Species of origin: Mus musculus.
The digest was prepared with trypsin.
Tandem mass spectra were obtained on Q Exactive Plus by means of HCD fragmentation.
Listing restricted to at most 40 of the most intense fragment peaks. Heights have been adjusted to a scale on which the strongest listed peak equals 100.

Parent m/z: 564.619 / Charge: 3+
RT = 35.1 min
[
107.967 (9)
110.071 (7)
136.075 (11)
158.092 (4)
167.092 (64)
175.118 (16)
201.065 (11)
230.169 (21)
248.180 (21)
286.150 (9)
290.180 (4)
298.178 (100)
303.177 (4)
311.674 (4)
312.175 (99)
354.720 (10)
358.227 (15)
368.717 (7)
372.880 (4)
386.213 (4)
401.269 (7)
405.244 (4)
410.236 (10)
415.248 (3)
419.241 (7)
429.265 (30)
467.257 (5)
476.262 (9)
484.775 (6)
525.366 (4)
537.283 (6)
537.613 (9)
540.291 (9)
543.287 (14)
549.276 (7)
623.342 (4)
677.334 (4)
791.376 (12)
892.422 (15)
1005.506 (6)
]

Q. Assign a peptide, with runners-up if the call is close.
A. [TMT6plex]-QAH[Carbamidomethyl]LTNQYM[Oxidation]QR (90%)

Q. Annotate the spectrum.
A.
* 110.071 = imm(H)
* 136.075 = imm(Y)
* 158.092 = y1-NH3
* 175.118 = y1
* 230.169 = intact tag
* 286.150 = y2-NH3
* 303.177 = y2
* 312.175 = b3^2
* 358.227 = b1
* 368.717 = b4^2
* 386.213 = y3-CH4SO
* 401.269 = a2
* 410.236 = b5-H2O^2
* 419.241 = b5^2
* 429.265 = b2
* 467.257 = b6-H2O^2
* 476.262 = b6^2
* 540.291 = b7^2
* 543.287 = precursor-CH4SO^3
* 549.276 = y4-CH4SO
* 623.342 = b3
* 677.334 = y5-CH4SO
* 791.376 = y6-CH4SO
* 892.422 = y7-CH4SO
* 1005.506 = y8-CH4SO

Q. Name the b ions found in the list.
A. b1, b2, b3, b4, b5, b6 and b7.